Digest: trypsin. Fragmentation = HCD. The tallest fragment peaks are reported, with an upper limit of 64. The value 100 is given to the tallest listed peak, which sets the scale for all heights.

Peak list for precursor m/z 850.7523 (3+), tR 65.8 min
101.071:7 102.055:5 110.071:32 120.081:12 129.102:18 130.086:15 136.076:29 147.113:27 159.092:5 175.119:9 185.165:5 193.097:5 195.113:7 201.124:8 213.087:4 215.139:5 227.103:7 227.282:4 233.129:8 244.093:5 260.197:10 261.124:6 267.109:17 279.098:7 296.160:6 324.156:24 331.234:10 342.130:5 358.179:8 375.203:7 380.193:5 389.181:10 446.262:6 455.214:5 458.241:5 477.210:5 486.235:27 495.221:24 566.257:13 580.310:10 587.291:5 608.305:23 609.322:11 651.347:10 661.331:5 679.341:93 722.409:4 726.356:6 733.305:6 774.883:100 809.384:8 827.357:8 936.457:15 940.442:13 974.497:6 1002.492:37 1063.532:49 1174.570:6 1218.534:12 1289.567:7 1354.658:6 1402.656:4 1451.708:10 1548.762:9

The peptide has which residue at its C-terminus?
K = lysine.

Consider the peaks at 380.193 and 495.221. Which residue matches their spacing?
The gap equals 115.028 and corresponds to aspartate (D), which has a residue mass of 115.027.

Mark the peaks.
147.11 y1, 260.20 y2, 331.23 y3, 446.26 y4, 609.32 y5, 722.41 y6, 1063.53 y9, 1354.66 y11, 1451.71 y12, 726.36 y12^2, 1548.76 y13, 774.88 y13^2, 936.46 y16^2, 267.11 b2, 380.19 b3, 495.22 b4, 608.31 b5, 679.34 b6, 1002.49 b9, 129.10 y1-H2O, 130.09 y1-NH3, 296.16 y5-H2O^2, 1174.57 y10-NH3, 587.29 y10-H2O^2, 477.21 b4-H2O, 661.33 b6-H2O, 580.31 a5, 651.35 a6, 974.50 a9, 195.11 int PP, 213.09 int PD, 227.10 int PE, 233.13 int PY-CO, 261.12 int PY, 279.10 int YD, 324.16 int PPE, 342.13 int PDE, 358.18 int PPY, 389.18 int PYQ, 455.21 int PDEI, 486.24 int PPYQ, 733.31 int PDEIYD, 101.07 imm Q, 102.06 imm E, 110.07 imm H, 136.08 imm Y

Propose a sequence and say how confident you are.
HELDIAPPEPPYQPDEIYDALK
Probability correct: 99%
Competing matches: none in contention